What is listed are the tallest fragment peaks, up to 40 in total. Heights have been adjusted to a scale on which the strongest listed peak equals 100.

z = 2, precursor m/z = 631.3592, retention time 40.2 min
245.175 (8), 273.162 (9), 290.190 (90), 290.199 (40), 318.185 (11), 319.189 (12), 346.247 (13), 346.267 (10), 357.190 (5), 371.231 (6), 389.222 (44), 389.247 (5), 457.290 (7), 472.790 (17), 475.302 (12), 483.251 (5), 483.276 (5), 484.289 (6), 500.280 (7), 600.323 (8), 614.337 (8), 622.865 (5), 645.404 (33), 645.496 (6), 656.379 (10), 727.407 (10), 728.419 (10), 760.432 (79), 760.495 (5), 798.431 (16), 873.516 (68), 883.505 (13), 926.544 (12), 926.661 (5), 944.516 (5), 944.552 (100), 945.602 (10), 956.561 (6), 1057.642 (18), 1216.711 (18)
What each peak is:
m/z 290.190: a2
m/z 318.185: b2
m/z 346.247: y3
m/z 389.222: b3
m/z 457.290: y4-H2O
m/z 475.302: y4
m/z 484.289: b4-H2O
m/z 622.865: p-NH3²⁺
m/z 645.404: y6
m/z 760.432: y7
m/z 873.516: y8
m/z 926.544: y9-H2O
m/z 944.552: y9
m/z 1057.642: y10
ID: (+57.02)-FLAIDAVEKAK [85%]
Formula: C58H96N14O17
Calculated mass: 1260.7078 Da
Mass error: -3.1 ppm
Share of listed intensity explained: 66%
Measured neutral mass: 1260.704 Da

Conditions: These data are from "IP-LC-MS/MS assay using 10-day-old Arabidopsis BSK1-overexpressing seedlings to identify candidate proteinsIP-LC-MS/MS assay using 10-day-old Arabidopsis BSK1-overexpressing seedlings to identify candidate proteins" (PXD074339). Sample species: Arabidopsis thaliana. Conditions of this sample: material: seedlings; time: 10 days; extract: anti-GFP immunoprecipitation. The digesting enzyme was trypsin. Precursors were fragmented using CID; instrument: timsTOF Pro.